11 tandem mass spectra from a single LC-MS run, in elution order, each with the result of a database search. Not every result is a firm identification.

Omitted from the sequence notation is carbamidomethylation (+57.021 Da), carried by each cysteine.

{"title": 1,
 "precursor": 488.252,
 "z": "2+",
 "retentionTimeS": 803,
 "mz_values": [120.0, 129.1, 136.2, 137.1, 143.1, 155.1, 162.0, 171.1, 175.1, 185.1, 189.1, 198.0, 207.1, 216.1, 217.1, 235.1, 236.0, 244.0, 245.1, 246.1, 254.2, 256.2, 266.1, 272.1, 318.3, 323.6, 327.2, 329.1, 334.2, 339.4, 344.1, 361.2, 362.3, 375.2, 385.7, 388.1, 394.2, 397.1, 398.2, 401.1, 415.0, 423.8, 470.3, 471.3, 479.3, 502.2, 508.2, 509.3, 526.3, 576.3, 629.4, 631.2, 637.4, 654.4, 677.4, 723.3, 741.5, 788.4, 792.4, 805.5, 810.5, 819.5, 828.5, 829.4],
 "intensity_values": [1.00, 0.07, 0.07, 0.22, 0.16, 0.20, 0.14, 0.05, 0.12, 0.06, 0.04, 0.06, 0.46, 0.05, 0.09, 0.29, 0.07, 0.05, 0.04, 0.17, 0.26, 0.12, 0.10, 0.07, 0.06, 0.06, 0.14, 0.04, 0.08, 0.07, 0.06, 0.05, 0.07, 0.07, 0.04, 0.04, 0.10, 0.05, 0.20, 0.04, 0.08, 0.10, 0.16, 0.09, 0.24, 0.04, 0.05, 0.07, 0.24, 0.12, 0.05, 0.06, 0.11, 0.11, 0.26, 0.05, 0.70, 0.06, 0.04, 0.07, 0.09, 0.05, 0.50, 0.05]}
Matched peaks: {"155.1": "y1", "256.2": "y2", "327.2": "y3", "398.2": "y4", "526.3": "y5", "654.4": "y6", "741.5": "y7", "828.5": "y8", "235.1": "b2", "137.1": "y1-H2O", "508.2": "y5-H2O", "509.3": "y5-NH3", "723.3": "y7-H2O", "217.1": "b2-H2O", "631.2": "b6-H2O", "207.1": "a2", "479.3": "parent-H2O++", "829.4": "y8 isotope"}
Putative IDs:
  FSSQQAATK(+8), 99%

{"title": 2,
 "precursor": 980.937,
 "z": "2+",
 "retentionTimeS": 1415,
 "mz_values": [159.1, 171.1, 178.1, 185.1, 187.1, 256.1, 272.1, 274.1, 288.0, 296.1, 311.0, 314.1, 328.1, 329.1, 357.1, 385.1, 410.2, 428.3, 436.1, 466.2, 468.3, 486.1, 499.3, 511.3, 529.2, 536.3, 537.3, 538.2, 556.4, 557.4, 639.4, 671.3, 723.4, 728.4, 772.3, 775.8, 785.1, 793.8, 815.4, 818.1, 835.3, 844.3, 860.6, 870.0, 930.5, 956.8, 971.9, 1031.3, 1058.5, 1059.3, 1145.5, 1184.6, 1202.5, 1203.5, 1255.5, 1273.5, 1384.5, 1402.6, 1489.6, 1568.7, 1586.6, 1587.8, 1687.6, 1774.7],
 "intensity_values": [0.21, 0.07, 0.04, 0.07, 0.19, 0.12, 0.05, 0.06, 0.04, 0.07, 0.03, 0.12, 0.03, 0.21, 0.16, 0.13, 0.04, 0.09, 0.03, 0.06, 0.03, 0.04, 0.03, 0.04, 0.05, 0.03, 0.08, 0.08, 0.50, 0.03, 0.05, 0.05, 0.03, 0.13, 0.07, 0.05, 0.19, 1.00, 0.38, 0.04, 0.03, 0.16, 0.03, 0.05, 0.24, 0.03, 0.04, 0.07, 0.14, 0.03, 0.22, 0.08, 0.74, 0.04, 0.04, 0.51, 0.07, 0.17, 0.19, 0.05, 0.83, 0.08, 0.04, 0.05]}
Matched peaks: {"185.1": "y1", "272.1": "y2", "329.1": "y3", "428.3": "y4", "499.3": "y5", "556.4": "y6", "671.3": "y7", "728.4": "y8", "815.4": "y9", "930.5": "y10", "1058.5": "y11", "1145.5": "y12", "1202.5": "y13", "1273.5": "y14", "1402.6": "y15", "1489.6": "y16", "1586.6": "y17", "793.8": "y17++", "1687.6": "y18", "844.3": "y18++", "1774.7": "y19", "187.1": "b2", "274.1": "b3", "410.2": "y4-H2O", "1184.6": "y13-H2O", "1255.5": "y14-H2O", "1384.5": "y15-H2O", "1568.7": "y17-H2O", "785.1": "y17-H2O++", "835.3": "y18-H2O++", "256.1": "b3-H2O", "357.1": "b4-H2O", "159.1": "a2", "971.9": "parent-H2O++", "557.4": "y6 isotope", "1203.5": "y13 isotope", "1587.8": "y17 isotope"}
Putative IDs:
  SVSTPSEAGSQDSGDGAVGSR(+10), 99%

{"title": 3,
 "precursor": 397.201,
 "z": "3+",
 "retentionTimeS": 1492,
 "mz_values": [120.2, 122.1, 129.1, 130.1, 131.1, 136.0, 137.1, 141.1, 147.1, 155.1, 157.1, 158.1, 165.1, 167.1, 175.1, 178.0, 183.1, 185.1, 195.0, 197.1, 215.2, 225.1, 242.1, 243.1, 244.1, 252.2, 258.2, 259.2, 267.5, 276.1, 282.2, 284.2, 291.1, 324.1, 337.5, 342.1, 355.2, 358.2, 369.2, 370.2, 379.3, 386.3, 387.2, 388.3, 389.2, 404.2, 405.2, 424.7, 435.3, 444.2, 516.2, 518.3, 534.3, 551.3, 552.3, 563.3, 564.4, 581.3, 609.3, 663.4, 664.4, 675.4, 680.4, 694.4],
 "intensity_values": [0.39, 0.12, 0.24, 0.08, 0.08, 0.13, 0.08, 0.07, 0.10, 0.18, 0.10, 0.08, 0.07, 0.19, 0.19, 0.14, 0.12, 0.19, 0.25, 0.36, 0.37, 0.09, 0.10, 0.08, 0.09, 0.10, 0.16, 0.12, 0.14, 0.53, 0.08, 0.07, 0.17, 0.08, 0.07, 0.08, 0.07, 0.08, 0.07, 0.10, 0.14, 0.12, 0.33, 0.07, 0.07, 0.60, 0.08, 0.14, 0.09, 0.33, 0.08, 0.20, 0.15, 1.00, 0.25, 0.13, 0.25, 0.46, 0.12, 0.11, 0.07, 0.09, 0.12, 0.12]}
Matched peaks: {"185.1": "y1", "284.2": "y2", "444.2": "y3", "581.3": "y4", "694.4": "y5", "424.7": "y7++", "195.0": "b2", "342.1": "b3", "609.3": "b6", "563.3": "y4-H2O", "324.1": "b3-H2O", "167.1": "a2 or y1-H2O", "120.2": "imm F"}
Putative IDs:
  GHFGPIHCVR(+10), 99%

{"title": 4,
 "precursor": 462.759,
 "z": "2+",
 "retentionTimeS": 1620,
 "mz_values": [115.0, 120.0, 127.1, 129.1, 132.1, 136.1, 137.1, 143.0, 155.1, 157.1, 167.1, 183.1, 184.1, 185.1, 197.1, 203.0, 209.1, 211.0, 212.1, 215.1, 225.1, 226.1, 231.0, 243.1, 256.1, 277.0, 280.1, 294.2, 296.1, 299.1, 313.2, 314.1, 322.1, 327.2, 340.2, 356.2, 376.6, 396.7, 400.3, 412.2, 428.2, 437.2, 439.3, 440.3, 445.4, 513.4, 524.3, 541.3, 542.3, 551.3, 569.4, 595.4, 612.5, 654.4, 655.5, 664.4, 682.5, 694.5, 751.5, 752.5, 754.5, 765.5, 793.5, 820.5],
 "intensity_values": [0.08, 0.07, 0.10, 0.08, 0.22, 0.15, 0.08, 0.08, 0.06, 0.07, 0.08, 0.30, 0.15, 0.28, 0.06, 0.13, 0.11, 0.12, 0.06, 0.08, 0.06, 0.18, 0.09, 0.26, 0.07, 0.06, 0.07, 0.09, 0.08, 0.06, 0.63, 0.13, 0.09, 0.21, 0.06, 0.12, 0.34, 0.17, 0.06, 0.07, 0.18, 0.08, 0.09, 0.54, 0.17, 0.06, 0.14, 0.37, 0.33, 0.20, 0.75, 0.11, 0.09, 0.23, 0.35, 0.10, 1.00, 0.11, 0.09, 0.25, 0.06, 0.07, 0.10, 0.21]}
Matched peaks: {"185.1": "y1", "256.1": "y2", "327.2": "y3", "440.3": "y4", "569.4": "y5", "682.5": "y6", "243.1": "b2", "356.2": "b3", "167.1": "y1-H2O", "551.3": "y5-H2O", "664.4": "y6-H2O", "793.5": "y7-NH3", "225.1": "b2-H2O", "226.1": "b2-NH3", "215.1": "a2"}
Putative IDs:
  NQLELAAR(+10), 99%

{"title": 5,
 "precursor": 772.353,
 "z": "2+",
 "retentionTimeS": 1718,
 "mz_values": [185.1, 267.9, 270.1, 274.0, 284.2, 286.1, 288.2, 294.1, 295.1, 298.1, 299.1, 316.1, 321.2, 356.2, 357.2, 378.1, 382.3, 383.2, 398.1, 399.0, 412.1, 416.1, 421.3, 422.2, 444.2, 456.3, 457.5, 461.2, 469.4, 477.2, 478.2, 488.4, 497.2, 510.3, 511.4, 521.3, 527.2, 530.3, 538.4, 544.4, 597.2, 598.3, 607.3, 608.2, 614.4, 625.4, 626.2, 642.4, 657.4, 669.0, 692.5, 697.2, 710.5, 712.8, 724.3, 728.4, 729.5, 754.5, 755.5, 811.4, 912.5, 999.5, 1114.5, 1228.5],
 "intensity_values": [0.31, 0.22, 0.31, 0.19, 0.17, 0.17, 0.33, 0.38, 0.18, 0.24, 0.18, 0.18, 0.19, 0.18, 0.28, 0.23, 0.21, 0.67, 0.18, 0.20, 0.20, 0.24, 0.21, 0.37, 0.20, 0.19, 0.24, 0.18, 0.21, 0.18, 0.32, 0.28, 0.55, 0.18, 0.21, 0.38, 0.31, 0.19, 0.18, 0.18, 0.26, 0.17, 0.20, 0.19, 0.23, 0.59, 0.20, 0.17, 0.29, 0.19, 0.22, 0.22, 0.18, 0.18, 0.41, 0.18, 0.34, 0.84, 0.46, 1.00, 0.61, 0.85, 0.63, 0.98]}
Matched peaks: {"185.1": "y1", "286.1": "y2", "383.2": "y3", "497.2": "y4", "625.4": "y5", "724.3": "y6", "811.4": "y7", "912.5": "y8", "999.5": "y9", "1114.5": "y10", "1228.5": "y11", "316.1": "b2", "607.3": "y5-H2O", "298.1": "b2-H2O", "412.1": "b3-H2O", "527.2": "b4-H2O", "288.2": "a2", "626.2": "y5 isotope"}
Putative IDs:
  EWNDSTSVQNPTR(+10), 99%

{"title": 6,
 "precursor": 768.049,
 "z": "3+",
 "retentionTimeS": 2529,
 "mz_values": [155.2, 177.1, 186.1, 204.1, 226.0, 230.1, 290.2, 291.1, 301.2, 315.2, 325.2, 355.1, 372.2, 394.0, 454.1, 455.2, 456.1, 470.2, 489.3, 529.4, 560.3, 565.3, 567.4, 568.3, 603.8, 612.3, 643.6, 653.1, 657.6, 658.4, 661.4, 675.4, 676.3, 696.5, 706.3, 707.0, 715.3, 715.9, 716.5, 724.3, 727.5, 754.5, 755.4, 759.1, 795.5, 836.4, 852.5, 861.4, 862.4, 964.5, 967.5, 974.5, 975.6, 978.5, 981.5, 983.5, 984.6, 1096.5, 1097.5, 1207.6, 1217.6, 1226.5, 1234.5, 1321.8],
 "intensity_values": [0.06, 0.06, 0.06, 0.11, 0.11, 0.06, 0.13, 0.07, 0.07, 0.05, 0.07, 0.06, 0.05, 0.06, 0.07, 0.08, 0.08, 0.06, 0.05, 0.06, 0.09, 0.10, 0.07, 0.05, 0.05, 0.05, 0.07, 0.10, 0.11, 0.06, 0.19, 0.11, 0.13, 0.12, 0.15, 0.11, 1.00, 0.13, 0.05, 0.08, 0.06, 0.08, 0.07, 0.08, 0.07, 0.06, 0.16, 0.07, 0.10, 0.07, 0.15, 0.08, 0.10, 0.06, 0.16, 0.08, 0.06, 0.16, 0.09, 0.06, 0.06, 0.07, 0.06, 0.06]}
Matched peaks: {"155.2": "y1", "325.2": "y3", "454.1": "y4", "567.4": "y5", "696.5": "y6", "795.5": "y7", "852.5": "y8", "967.5": "y9", "1096.5": "y10", "1321.8": "y12", "661.4": "y12++", "981.5": "b9", "754.5": "b14++", "1207.6": "y11-NH3", "964.5": "b9-NH3", "1097.5": "y10 isotope"}
Putative IDs:
  IK(+8)NENTEGSPQEDGVELEGLK(+8), 99%

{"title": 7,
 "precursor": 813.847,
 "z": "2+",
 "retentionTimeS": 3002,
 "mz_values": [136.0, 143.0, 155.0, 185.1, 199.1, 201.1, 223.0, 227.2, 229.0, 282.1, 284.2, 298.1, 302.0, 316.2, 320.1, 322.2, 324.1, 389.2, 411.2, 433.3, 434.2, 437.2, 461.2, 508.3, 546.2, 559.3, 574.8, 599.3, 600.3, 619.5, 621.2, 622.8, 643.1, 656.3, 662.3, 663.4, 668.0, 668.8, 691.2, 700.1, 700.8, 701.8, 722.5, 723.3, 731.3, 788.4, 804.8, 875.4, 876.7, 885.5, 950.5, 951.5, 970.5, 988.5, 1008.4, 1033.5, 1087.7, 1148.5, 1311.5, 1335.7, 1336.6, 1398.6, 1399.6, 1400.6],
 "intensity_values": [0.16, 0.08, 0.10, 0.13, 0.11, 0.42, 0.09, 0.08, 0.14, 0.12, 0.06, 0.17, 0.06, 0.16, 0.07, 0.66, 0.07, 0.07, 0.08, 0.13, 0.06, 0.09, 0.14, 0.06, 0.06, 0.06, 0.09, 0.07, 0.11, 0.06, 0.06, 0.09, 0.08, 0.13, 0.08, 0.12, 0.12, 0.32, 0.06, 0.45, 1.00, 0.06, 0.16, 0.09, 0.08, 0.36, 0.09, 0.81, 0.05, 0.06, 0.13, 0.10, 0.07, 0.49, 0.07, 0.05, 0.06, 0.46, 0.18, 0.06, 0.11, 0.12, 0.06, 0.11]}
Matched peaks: {"185.1": "y1", "322.2": "y2", "437.2": "y3", "600.3": "y4", "731.3": "y5", "788.4": "y6", "875.4": "y7", "988.5": "y8", "1148.5": "y9", "574.8": "y9++", "1311.5": "y10", "656.3": "y10++", "1398.6": "y11", "700.1": "y11++", "229.0": "b2", "316.2": "b3", "970.5": "y8-H2O", "298.1": "b3-H2O", "461.2": "b4-H2O", "621.2": "b5-H2O", "201.1": "a2", "804.8": "parent-H2O++", "136.0": "imm Y", "1399.6": "y11 isotope"}
Putative IDs:
  DLSYCLSGMYDHR(+10), 99%

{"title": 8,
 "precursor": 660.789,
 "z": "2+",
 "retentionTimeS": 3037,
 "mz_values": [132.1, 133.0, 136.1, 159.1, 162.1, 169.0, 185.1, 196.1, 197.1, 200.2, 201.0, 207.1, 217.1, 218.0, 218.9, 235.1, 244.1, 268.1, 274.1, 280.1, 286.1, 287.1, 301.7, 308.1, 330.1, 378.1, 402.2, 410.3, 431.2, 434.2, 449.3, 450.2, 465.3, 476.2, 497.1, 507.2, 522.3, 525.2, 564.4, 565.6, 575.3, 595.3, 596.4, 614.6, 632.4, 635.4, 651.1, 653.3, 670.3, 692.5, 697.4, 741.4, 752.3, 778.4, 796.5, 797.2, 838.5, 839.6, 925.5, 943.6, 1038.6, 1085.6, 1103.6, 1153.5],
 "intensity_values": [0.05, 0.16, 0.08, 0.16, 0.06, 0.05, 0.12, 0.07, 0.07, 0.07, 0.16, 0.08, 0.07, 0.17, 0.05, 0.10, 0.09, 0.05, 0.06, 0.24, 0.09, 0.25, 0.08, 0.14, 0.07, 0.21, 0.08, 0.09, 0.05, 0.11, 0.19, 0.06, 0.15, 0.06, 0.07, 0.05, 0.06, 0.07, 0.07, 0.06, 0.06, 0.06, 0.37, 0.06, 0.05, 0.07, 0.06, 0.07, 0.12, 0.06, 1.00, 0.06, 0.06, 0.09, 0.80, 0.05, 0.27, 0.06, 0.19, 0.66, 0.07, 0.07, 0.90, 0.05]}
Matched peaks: {"185.1": "y1", "286.1": "y2", "449.3": "y3", "596.4": "y4", "697.4": "y5", "796.5": "y6", "943.6": "y7", "1103.6": "y8", "632.4": "y9++", "218.0": "b2", "378.1": "b3", "525.2": "b4", "268.1": "y2-H2O", "431.2": "y3-H2O", "778.4": "y6-H2O", "925.5": "y7-H2O", "1085.6": "y8-H2O", "200.2": "b2-H2O", "201.0": "b2-NH3", "507.2": "b4-H2O", "497.1": "a4", "136.1": "imm Y", "450.2": "y3 isotope"}
Putative IDs:
  GCCFVTFYTR(+10), 99%

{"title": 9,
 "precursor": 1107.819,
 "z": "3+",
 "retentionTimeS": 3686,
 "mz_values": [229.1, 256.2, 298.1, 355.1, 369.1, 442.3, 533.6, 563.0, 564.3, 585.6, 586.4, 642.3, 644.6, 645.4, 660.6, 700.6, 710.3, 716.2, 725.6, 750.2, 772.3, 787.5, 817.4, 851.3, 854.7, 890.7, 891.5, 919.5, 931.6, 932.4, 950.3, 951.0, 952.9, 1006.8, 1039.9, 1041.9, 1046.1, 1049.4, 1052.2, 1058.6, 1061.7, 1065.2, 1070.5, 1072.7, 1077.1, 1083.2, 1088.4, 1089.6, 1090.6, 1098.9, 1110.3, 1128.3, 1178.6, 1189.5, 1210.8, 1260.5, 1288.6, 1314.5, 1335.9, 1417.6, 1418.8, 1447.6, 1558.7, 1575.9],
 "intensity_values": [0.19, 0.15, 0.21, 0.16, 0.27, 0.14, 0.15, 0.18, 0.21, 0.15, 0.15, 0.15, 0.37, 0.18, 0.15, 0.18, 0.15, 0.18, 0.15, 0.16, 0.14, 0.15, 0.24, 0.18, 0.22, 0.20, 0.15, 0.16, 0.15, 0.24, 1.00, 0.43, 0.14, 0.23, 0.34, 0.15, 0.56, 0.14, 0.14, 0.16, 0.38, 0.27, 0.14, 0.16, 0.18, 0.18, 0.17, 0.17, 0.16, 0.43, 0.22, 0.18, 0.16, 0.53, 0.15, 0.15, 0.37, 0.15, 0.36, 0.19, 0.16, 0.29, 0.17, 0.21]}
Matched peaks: {"256.2": "y2", "1447.6": "y12", "952.9": "y16++", "932.4": "b7", "1189.5": "b9", "1288.6": "b10", "644.6": "b10++", "1417.6": "b11", "1558.7": "y13-NH3", "817.4": "b6 or b13++", "1418.8": "b11 isotope"}
Putative IDs:
  R(+10)QDEDYDEQVEESLQDEDDNDVYILTK(+8), 90%

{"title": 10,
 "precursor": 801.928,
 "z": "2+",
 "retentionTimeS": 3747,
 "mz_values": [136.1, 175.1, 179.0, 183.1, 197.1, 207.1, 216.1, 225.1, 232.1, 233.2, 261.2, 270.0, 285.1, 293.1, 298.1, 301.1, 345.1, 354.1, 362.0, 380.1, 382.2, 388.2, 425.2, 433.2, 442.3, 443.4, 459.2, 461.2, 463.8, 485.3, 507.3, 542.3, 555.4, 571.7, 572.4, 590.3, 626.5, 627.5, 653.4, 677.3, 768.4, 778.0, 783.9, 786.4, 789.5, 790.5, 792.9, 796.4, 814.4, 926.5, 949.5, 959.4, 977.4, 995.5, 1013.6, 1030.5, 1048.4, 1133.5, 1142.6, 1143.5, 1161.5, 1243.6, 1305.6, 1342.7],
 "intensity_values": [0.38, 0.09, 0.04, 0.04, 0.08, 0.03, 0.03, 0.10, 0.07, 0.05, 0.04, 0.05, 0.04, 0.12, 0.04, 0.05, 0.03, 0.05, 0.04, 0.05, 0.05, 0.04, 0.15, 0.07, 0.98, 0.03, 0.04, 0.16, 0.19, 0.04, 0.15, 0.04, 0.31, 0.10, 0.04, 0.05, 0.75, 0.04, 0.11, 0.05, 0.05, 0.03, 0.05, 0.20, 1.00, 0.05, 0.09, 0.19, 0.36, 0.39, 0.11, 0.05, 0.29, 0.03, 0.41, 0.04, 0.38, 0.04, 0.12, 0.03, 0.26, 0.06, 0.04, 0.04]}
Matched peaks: nothing assigned
Putative IDs: not identified

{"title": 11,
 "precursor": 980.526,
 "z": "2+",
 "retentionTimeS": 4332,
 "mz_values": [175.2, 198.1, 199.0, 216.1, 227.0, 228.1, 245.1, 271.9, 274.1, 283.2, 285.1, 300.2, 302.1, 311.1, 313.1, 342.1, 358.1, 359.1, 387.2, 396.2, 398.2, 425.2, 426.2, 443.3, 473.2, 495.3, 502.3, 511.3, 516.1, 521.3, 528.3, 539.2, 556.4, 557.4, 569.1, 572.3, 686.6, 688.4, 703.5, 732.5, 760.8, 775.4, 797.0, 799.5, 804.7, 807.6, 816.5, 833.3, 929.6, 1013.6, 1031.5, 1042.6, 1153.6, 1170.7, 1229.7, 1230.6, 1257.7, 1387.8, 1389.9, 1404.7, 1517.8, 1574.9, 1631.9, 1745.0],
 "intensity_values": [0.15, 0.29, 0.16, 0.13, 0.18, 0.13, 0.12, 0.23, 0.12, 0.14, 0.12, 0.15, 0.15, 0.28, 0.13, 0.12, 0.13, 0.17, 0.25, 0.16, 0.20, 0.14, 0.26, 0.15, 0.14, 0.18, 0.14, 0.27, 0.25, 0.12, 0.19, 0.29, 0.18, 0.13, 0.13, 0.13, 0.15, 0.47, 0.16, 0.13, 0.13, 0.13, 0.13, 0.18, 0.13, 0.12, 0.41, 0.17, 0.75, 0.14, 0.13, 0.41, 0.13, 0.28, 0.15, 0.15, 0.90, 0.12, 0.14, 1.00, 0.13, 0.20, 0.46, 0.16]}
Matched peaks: nothing assigned
Putative IDs: no reliable match

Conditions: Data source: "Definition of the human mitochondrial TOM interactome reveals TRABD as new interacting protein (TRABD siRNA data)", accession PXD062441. Sample source (organism): Homo sapiens. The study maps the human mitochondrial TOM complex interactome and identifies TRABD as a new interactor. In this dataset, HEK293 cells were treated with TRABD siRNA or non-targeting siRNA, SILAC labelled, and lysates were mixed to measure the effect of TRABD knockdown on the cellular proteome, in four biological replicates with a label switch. Sample conditions: strain: HEK293 Flp-In T-REx; material: whole cell lysate; medium: SILAC DMEM high glucose with 10% dialyzed FBS; time: 72 h after siRNA transfection; silac mix: TRABD siRNA versus non-targeting siRNA. Digest: trypsin. Peptides were fragmented with HCD and the spectra were recorded on Orbitrap Ascend. Expect fragment mass errors of up to 0.5 m/z.